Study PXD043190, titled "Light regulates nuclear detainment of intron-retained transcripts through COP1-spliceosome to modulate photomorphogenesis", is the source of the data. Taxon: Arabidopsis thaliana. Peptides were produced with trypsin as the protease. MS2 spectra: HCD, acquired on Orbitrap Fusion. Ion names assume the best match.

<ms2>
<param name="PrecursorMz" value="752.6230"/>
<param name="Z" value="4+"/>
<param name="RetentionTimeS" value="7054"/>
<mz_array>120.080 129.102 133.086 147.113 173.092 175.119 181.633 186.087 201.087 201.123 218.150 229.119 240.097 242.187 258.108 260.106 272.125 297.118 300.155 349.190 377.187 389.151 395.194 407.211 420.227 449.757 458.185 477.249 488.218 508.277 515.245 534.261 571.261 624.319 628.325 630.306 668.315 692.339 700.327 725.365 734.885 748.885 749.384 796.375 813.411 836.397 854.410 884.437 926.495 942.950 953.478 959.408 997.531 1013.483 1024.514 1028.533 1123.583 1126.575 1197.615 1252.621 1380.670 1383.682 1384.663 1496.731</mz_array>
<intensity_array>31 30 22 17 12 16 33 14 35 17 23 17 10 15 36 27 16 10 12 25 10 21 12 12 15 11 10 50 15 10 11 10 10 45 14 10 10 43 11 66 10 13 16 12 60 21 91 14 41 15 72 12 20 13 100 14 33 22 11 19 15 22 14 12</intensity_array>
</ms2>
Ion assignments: 120.080 [immonium F], 129.102 [y1-H2O], 147.113 [y1], 173.092 [int. AE-CO], 186.087 [int. QG], 201.087 [int. AE], 201.123 [y2-NH3], 218.150 [y2], 229.119 [int. DL], 240.097 [int. EQ-H2O], 242.187 [b2], 258.108 [int. EQ], 260.106 [int. MQ], 272.125 [int. AEA], 300.155 [int. ADL], 349.190 [y3], 389.151 [int. MQE], 407.211 [b7(2+)], 420.227 [y4], 477.249 [y5], 488.218 [int. DLMQ], 515.245 [int. KEEQ], 624.319 [y6], 628.325 [b5], 692.339 [b13(2+)], 725.365 [y7], 748.885 [b14(2+)], 749.384 [b14(2+) 13C], 813.411 [b7], 836.397 [y8-H2O], 854.410 [y8], 926.495 [b8], 942.950 [b17(2+)], 953.478 [y9], 997.531 [b9], 1024.514 [y10], 1123.583 [y11], 1126.575 [b10], 1197.615 [b11], 1252.621 [y12], 1380.670 [y13], 1383.682 [b13]
Top candidate: IKEEQGQIAEAADLMQEVAVETFGAMAK
How sure: 0.99
Could also be: none in contention
Bond coverage: 22 of 27; Observed mass: 3006.463 Da; Residues whose order the peaks leave open: I1-K2, E3-Q5, G6-Q7, A12-D13